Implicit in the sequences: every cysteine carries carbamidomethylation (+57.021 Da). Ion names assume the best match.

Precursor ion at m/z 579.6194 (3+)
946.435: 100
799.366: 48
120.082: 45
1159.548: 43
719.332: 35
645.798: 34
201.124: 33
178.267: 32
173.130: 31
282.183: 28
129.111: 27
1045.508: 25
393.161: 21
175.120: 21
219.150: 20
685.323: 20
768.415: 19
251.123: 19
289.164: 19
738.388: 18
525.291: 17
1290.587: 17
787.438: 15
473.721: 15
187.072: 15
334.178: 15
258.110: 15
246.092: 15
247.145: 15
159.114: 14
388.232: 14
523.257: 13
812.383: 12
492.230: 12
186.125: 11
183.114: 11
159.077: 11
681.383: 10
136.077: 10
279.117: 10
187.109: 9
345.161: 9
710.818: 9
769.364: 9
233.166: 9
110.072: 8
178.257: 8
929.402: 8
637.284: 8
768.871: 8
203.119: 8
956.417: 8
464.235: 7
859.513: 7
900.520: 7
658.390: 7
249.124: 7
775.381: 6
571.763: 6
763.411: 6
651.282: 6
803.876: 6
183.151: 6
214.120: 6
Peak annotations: y1 +R (175.120), y2 +N (289.164), y3 +V (388.232), y4 +H (525.291), y5 +C (685.323), y6 +N (799.366), y7 +F (946.435), y7++ (473.721), y8 +V (1045.508), y8++ (523.257), y9 +N (1159.548), y10 +M (1290.587), y10++ (645.798), y11++ +F (719.332), y12++ +V (768.871), y13++ +S (812.383), b2 +IS (201.124), y7-NH3 (929.402), y9-NH3++ (571.763), y10-NH3++ (637.284), y11-NH3++ (710.818), y13-NH3++ (803.876), b2-H2O (183.114), b3-H2O (282.183), a2 (173.130), internal SV-CO (159.114), internal NV-CO (186.125), internal SV (187.109), internal NV (214.120), internal VF-CO (219.150), internal MN (246.092), internal VF (247.145), internal FM-CO (251.123), internal FM (279.117), internal SVF (334.178), internal MNV (345.161), internal FMN (393.161), internal VFMN (492.230), immonium H (110.072), immonium F (120.082)
ID: ISVFMNVFNCHVNR (confidence 99%)
PTMs: only the fixed ones | Molecular formula: C76H117N23O20S2 | Calculated mass: 1735.8287 Da | Mass error: +4.4 ppm | Backbone bonds with an ion: 13 of 13 | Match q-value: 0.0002 | Protein match: Phosphatidylserine decarboxylase proenzyme (psd, Q2KAC2) | Position in protein: 98-111 | Residues whose order the peaks leave open: none

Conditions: organism=Rhizobium etli CFN 42. Recorded for this sample: strain: CFN42; material: bacteroids from root nodules; setting: symbiosis with Phaseolus vulgaris; time: 18 days post-inoculation. The proteins underwent trypsin digestion. Data were collected with HCD fragmentation on LTQ.